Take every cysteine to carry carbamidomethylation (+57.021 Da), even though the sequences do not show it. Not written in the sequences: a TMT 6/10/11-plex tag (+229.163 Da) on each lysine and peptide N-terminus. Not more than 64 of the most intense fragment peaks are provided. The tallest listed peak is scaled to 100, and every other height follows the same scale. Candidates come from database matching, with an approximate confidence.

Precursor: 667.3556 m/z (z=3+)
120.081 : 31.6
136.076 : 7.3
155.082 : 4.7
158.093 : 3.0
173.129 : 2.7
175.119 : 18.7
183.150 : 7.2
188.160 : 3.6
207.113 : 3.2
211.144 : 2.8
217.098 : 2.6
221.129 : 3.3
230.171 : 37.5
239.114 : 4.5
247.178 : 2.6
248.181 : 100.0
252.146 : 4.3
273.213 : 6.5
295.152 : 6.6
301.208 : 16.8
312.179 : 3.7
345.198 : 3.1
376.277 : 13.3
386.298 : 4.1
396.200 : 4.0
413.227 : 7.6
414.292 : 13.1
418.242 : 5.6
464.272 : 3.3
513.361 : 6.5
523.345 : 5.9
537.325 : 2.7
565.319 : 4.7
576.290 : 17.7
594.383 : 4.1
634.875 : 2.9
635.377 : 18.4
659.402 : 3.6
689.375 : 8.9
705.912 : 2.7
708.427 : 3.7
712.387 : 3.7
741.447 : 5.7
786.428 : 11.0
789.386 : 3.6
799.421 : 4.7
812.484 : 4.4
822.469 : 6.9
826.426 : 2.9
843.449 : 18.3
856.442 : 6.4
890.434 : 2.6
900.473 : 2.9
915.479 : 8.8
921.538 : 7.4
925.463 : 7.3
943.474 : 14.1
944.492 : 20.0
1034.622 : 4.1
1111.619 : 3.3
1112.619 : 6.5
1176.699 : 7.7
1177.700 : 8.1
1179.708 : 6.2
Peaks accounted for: 175.119 = y1 +R | 312.179 = y2 +H | 413.227 = y3 +T | 576.290 = y4 +Y | 689.375 = y5 +L | 786.428 = y6 +P | 843.449 = y7 +G | 944.492 = y8 +T | 464.272 = b2 +FS | 565.319 = b3 +T | 712.387 = b4 +F | 799.421 = b5 +S | 856.442 = b6 +G | 943.474 = b7 +S | 158.093 = y1-NH3 | 295.152 = y2-NH3 | 396.200 = y3-NH3 | 826.426 = y7-NH3 | 925.463 = b7-H2O | 537.325 = a3 | 915.479 = a7 | 120.081 = Imm-F | 136.076 = Imm-Y | 230.171 = intact tag
Rank 1: FSTFSGSITGPLYTHR, almost certain
PTMs: only the fixed ones
Chemical formula: C89[13C]4H139N22[15N]O26
Calculated mass: 1999.0366 Da
Precursor error: +4.2 ppm
Protein: Neurofilament medium polypeptide (Nefm, P08553)
Position in protein: 410-425
Organism: Mus musculus
Precursor neutral mass: 1999.045 Da
Order taken from the database: F1-S2
Another precursor seems to contribute: AIVNNAFK, charge 2, m/z 667.92; its peaks: 376.277 = y1 | 414.292 = b2 | 513.361 = b3 | 523.345 = y2 | 594.383 = y3 | 708.427 = y4 | 741.447 = b5 | 812.484 = b6 | 822.469 = y5 | 921.538 = y6 | 1034.622 = y7

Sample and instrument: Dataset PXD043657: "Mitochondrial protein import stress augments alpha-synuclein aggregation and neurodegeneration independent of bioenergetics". The analysed material came from Mus musculus. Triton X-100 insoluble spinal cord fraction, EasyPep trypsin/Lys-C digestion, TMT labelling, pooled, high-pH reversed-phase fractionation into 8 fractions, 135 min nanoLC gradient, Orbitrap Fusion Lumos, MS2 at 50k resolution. Sample conditions: material: spinal cord, Triton X-100 insoluble fraction; extract: 0.5% Triton X-100 insoluble fraction. Cleavage enzyme: trypsin. Mass spectrometer used: Orbitrap Fusion Lumos.